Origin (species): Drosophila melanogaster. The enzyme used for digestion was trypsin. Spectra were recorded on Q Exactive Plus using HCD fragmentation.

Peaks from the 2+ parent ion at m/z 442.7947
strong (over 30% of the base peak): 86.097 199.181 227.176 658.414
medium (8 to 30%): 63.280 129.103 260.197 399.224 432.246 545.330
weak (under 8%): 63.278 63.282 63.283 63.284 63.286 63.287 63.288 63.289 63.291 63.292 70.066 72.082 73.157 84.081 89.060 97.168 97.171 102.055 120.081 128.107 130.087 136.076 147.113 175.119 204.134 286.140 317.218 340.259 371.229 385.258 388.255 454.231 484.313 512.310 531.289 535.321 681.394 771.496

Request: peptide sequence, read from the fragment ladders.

Precursor m/z 442.7947, charge 2+, neutral mass 883.575 Da.

With water plus a proton (19.018) as the starting point, the y ladder from the C-terminus reads:
y1 147.113: +128.095 = K
y2 260.197: +113.084 = L/I
y4 432.246: +172.049 = possibly D + G (order not shown)
y5 545.330: +113.084 = L/I
y6 658.414: +113.084 = L/I
y7 771.496: +113.082 = L/I
The gap from the last y ion to the whole peptide (MH+) is 113.09, which corresponds to L/I

The b series is read from the N-terminus and starts from a proton (1.007):
b2 227.176: +226.169 = perhaps L/I + L/I
b3 340.259: +113.083 = L/I

The steps fix LLLL(172.049 Da)LK, where a mass stands for residues that they leave open. Any L could be I.

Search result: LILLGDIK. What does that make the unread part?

Gap 172.049 -> GD (172.048)
Total: 883.574 Da calculated, 883.575 Da from the precursor.

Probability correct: 98%
Labelled peaks:
- 84.081: imm K-NH3
- 86.097: imm L/I
- 129.103: y1-H2O
- 130.087: y1-NH3
- 147.113: y1
- 199.181: a2
- 227.176: b2
- 260.197: y2
- 286.140: int. LGD
- 340.259: b3
- 399.224: int. LLGD
- 432.246: y4
- 545.330: y5
- 658.414: y6
- 771.496: y7